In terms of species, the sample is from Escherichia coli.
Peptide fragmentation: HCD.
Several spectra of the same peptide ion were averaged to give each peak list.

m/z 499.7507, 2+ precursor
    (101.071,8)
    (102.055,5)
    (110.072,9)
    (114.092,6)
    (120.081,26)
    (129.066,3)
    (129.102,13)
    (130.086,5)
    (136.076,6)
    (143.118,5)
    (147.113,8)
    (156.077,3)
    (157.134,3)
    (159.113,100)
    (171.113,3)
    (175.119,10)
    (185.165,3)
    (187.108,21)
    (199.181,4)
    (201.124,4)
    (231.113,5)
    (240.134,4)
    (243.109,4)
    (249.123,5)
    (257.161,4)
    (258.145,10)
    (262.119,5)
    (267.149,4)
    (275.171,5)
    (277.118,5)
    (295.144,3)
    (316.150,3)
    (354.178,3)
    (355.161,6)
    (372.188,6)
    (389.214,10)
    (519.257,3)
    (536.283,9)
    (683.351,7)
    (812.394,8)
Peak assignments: Imm-Q 101.071, Imm-E 102.055, Imm-F 120.081, y1-H2O 129.102, y1-NH3 130.086, y1 147.113, a2 159.113, b2 187.108, int. NQ 243.109, int. EF-CO 249.123, y2-H2O 257.161, y2-NH3 258.145, int. FN 262.119, int. FF-CO 267.149, y2 275.171, int. EF 277.118, int. FF 295.144, b3 316.150, y3-NH3 372.188, y3 389.214, y4-NH3 519.257, y4 536.283, y5 683.351, y6 812.394
ID: SVEFFNQK
Confidence: near certain, 99%
Chemical formula: C46H67N11O14; Calculated monoisotopic mass: 997.4869 Da; Explained intensity: 79%; Backbone bonds with an ion: 6 of 7; Source protein: Biopolymer transport protein ExbB (exbB, P0ABU7); Position in protein: 45-52; Taxon: Escherichia coli